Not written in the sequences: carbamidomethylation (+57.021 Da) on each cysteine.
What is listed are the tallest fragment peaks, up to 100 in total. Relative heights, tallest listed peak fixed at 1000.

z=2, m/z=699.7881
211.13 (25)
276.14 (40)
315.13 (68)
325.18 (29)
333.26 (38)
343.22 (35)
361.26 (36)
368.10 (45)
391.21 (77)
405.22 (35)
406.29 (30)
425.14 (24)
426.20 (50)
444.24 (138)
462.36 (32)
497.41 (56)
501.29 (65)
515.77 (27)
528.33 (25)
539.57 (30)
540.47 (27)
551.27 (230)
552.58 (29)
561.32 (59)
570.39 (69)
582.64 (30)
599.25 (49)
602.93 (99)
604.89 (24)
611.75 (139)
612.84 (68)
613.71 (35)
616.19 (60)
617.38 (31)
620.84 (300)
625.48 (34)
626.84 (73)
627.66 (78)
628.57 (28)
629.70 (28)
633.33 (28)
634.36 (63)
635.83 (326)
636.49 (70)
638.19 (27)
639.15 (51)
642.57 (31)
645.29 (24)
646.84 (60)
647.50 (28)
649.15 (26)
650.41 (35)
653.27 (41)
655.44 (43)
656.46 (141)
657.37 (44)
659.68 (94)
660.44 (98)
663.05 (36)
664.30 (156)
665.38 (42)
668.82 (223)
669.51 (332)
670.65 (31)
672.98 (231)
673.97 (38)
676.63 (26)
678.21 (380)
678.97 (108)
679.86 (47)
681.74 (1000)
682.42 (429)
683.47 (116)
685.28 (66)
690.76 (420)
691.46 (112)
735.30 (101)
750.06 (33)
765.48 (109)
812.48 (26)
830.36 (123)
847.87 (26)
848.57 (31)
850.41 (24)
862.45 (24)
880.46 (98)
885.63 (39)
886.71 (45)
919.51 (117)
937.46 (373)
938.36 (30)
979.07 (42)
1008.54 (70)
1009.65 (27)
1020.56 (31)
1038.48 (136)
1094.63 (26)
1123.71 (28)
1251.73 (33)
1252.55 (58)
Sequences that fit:
1) [Carbamyl]-DTTTGDTLCDEK, more likely than not
Peaks accounted for: y2 +EK (276.14), y3 +D (391.21), y4 +C (551.27), y5 +L (664.30), y6 +T (765.48), y7 +D (880.46), y8 +G (937.46), y9 +T (1038.48), y11^2 +TT (620.84), b3 +[Carbamyl]-DTT (361.26), b4 +T (462.36), b6 +GD (634.36), b7 +T (735.30), b9 +LC (1008.54), b11 +DE (1252.55), y7-18 (862.45), y8-18 (919.51), y9-18 (1020.56), b3-18 (343.22), b4-18 (444.24), b5-18 (501.29), b6-18 (616.19), b8-18 (830.36), a3 (333.26), parent-18^2 (690.76), b6-18 M+1 (617.38), y5 M+1 (665.38), y8 M+1 (938.36), b9 M+1 (1009.65)

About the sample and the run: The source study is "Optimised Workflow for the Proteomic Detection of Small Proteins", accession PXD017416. This sample is of Bacillus subtilis subsp. subtilis str. 168 origin. Sample conditions: strain: 168 trp+; material: cells; extract: Lys-C digest; method: LTQ Orbitrap Elite, CID. Dissociation method: CID. Fragment m/z values are accurate only to about 0.5.